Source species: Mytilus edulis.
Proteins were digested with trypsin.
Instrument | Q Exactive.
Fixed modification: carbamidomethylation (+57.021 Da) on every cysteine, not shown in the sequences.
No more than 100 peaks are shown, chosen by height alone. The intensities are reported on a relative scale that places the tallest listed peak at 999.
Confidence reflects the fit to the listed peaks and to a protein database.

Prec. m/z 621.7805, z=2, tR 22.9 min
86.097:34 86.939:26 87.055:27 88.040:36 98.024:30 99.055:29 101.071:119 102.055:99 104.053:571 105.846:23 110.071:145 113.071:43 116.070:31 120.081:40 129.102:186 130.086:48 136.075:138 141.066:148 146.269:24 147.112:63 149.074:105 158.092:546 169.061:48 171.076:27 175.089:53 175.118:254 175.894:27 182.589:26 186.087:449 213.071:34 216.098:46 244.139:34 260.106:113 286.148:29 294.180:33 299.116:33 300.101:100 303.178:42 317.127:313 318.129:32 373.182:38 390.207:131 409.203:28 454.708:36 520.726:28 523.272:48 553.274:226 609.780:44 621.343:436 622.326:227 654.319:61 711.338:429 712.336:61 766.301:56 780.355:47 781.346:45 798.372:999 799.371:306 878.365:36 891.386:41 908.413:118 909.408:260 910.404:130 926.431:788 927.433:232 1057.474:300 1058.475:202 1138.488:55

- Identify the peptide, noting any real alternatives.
  1) NAMQSGTYSQR [0.99]

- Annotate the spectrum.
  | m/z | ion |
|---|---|
| 175.118 | y1 |
| 303.178 | y2 |
| 390.207 | y3 |
| 553.274 | y4 |
| 654.319 | y5 |
| 711.338 | y6 |
| 798.372 | y7 |
| 926.431 | y8 |
| 1057.474 | y9 |
| 186.087 | b2 |
| 317.127 | b3 |
| 286.148 | y2-NH3 |
| 373.182 | y3-NH3 |
| 780.355 | y7-H2O |
| 781.346 | y7-NH3 |
| 908.413 | y8-H2O |
| 909.408 | y8-NH3 |
| 520.726 | y9-NH3++ |
| 169.061 | b2-NH3 |
| 299.116 | b3-H2O |
| 300.101 | b3-NH3 |
| 87.055 | a1 |
| 158.092 | a2 |
| 216.098 | int. QS |
| 260.106 | int. MQ |
| 101.071 | imm Q |
| 104.053 | imm M |
| 136.075 | imm Y |
| 318.129 | b3 isotope |
| 712.336 | y6 isotope |
| 799.371 | y7 isotope |
| 910.404 | y8-NH3 isotope |
| 927.433 | y8 isotope |
| 1058.475 | y9 isotope |

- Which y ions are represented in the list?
  y1, y2, y3, y4, y5, y6, y7, y8 and y9.

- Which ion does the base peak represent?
  m/z 798.372 = y7; the last 7 residues (SGTYSQR), charge 1+.

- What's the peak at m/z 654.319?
  m/z 654.319 is labelled y5, which refers to the last 5 residues (TYSQR), charge 1+.

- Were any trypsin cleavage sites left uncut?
  No site was missed.